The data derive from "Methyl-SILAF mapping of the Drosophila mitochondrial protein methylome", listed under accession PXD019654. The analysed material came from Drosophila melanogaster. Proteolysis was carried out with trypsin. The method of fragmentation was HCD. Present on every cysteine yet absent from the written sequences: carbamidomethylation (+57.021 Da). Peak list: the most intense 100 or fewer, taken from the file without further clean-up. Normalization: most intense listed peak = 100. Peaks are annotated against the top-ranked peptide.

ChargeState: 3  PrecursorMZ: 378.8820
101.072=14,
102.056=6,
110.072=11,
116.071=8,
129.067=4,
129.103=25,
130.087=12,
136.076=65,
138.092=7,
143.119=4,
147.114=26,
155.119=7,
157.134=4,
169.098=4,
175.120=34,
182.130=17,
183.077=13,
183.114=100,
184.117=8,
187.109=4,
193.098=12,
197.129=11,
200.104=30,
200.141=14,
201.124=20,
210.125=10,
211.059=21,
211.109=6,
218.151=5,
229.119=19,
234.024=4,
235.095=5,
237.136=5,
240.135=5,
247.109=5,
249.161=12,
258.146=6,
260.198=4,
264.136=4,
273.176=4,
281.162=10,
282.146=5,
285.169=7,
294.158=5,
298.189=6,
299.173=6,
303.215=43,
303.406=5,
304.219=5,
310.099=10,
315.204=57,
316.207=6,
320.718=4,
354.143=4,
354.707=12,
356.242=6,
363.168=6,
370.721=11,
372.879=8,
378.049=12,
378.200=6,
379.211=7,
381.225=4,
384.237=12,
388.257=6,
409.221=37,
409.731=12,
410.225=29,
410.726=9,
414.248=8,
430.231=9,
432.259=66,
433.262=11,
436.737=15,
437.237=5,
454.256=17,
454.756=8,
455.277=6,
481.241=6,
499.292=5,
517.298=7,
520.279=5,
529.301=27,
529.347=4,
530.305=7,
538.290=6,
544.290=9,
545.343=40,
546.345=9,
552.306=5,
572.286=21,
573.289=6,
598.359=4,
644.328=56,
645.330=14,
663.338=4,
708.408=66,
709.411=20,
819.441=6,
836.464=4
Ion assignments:
ion	m/z
y1	175.12
y2	303.22
y3	432.26
y4	545.34
y4++	273.18
y5	708.41
y5++	354.71
y6	836.46
y7++	454.26
b3	299.17
y3-H2O	414.25
y6-NH3	819.44
y6-H2O++	409.73
b2-H2O	210.13
b2-NH3	211.11
b3-H2O	281.16
b3-NH3	282.15
b4-H2O	409.22
b5-H2O	572.29
a1	101.07
a2	200.14
parent-H2O+++	372.88
AQY internal	363.17
imm(E)	102.06
imm(Y)	136.08
y2 isotope	304.22
y3 isotope	433.26
y7++ isotope	454.76
y4 isotope	546.35
b5-H2O isotope	573.29
y5 isotope	709.41
What it could be:
1. QVAQYIEKR	very strong, 99%
Modified residues: none
Theoretical neutral mass: 1133.6193 Da
Precursor error: +4.3 ppm
Share of listed intensity explained: 41%
Backbone bonds with an ion: 7 of 8
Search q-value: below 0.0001
Protein's organism: Drosophila melanogaster